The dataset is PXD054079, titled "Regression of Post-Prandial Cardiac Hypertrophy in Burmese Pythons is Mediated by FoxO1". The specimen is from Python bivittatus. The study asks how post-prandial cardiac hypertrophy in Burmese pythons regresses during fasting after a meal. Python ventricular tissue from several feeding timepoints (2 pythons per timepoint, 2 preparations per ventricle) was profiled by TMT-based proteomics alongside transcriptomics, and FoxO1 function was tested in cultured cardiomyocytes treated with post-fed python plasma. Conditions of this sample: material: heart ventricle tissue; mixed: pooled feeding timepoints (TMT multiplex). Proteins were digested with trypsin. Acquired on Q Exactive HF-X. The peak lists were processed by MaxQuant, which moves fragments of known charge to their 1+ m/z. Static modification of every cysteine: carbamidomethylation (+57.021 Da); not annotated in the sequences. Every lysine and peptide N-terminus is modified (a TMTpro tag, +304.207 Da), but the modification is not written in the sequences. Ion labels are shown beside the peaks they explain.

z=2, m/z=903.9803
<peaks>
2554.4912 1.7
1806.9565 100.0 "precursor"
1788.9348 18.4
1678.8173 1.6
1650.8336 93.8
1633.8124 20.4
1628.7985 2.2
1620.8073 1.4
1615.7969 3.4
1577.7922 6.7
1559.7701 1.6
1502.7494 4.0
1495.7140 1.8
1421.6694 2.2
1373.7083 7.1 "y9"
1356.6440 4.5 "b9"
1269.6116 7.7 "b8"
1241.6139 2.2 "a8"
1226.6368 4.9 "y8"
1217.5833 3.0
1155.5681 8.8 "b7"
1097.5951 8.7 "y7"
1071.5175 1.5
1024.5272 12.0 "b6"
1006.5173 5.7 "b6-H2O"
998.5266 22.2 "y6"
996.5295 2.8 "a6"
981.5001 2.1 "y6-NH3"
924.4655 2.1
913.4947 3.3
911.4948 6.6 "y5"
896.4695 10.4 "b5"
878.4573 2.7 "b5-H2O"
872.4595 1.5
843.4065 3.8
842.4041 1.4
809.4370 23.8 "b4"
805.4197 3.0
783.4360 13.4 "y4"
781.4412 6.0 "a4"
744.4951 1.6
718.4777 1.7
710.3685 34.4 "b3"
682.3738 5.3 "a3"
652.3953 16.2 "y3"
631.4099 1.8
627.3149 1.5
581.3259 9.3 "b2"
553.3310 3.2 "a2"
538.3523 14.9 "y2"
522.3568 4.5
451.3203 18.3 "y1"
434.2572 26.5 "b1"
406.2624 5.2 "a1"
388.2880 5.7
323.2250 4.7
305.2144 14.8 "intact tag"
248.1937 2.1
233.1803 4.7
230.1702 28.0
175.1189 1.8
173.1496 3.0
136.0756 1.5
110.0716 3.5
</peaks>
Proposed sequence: EFEVSQMNSK (prob. 0.99)
Bond coverage: 9 of 9
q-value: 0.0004
Source protein: Myosin heavy chain, cardiac muscle isoform isoform X3 (LOC103050634, A0A9F2QWV4)
Residues: 1174-1183